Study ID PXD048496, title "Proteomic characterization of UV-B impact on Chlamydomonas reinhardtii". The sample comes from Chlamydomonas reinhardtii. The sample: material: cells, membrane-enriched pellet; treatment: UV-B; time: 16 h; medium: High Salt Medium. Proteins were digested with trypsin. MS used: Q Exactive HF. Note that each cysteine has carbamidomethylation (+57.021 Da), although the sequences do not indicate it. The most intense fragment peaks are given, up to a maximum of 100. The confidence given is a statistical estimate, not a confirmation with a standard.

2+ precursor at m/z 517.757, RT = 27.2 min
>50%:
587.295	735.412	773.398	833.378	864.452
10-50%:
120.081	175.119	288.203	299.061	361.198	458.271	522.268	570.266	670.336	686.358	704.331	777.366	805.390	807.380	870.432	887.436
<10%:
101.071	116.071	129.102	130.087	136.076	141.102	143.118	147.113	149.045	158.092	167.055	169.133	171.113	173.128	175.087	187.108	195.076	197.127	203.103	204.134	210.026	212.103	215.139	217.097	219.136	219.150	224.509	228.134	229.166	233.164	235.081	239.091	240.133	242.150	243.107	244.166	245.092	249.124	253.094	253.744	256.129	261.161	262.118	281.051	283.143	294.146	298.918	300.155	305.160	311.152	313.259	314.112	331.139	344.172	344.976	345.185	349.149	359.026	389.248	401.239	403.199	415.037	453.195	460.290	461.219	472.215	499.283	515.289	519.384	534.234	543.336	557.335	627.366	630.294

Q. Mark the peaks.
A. 587.295 is y4+, 773.398 is y6+, 887.436 is y7+, 361.198 is y2+, 120.081 is imm(F), 175.119 is y1+, 570.266 is y4-NH3+, 686.358 is y5+, 331.139 is b3-H2O+, 262.118 is b2+, 344.172 is y2-NH3+, 245.092 is b2-NH3+, 349.149 is b3+, 158.092 is y1-NH3+, 294.146 is y4++

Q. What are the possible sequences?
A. FNSVPEWR, 99%
Looks chimeric with: AVEFAGATLR (2+, m/z 517.78): 171.113 is b2+, 288.203 is y2+, 300.155 is b3+, 389.248 is y3+, 460.290 is y4+, 735.412 is y7+, 864.452 is y8+